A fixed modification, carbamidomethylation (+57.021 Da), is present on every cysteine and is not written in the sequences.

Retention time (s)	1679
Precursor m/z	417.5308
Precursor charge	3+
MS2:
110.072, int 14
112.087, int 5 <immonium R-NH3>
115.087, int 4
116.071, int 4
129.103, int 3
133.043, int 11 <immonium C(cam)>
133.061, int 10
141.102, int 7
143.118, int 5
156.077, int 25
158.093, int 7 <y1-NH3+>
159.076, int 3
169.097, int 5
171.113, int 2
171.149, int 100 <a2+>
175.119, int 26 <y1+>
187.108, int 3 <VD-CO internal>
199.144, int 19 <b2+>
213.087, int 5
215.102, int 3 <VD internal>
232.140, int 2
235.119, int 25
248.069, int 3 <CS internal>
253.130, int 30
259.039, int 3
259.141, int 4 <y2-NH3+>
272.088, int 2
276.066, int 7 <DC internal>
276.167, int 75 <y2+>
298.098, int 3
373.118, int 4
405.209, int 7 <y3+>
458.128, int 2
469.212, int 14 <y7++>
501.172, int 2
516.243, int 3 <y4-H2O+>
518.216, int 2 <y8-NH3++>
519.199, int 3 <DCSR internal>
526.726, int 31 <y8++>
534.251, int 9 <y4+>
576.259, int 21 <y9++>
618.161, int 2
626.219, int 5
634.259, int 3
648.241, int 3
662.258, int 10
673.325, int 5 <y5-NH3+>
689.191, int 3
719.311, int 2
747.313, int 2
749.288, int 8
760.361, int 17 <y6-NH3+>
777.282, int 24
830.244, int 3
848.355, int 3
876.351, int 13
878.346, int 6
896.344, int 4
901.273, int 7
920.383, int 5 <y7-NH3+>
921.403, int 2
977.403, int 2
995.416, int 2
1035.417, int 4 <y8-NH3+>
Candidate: VVDCSREETR
Confidence: very strong, 99%
PTMs: only the fixed ones
Formula: C48H83N17O20S
Calculated monoisotopic mass: 1249.5721 Da
Error: -1.2 ppm
Backbone bonds with an ion: 7 of 9
Protein's organism: Homo sapiens

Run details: Species of origin: Homo sapiens. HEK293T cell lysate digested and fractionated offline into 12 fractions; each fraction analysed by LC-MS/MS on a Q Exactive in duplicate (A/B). Recorded for this sample: strain: HEK293T; material: cells; method: Q Exactive, data-dependent MS/MS. Protein digestion was performed with trypsin. Which fragmentation method? HCD.